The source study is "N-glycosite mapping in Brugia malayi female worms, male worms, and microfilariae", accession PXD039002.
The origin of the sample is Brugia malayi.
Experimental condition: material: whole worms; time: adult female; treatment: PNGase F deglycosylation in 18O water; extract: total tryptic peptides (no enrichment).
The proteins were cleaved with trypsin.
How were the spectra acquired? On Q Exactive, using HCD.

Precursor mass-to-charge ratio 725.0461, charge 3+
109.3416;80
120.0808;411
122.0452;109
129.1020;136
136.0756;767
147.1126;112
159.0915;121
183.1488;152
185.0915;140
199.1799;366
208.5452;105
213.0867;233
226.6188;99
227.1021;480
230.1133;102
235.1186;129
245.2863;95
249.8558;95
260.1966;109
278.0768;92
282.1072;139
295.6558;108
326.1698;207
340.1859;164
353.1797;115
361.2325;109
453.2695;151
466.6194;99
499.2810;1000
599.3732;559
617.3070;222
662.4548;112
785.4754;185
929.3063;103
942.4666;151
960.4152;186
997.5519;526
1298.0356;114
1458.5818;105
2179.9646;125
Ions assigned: 129.1020 y1-H2O; 136.0756 Imm-Y; 147.1126 y1; 159.0915 Imm-W; 185.0915 int(PD-CO); 199.1799 a2; 213.0867 int(PD); 227.1021 int(PE); 260.1966 y2; 326.1698 int(PID); 340.1859 int(PEI); 453.2695 int(PEII); 499.2810 y9++; 599.3732 y5; 617.3070 b5; 785.4754 y7; 942.4666 b8; 997.5519 y9
Possible identities:
- LIGWM(+15.99)PIDYAPDSVPEIIK (highly likely)
PTMs: oxidation on M5
Chemical formula: C102H157N21O29S
Share of listed intensity explained: 67%
Bond coverage: 7 of 18
Protein's organism: Brugia malayi
Neutral mass: 2172.116 Da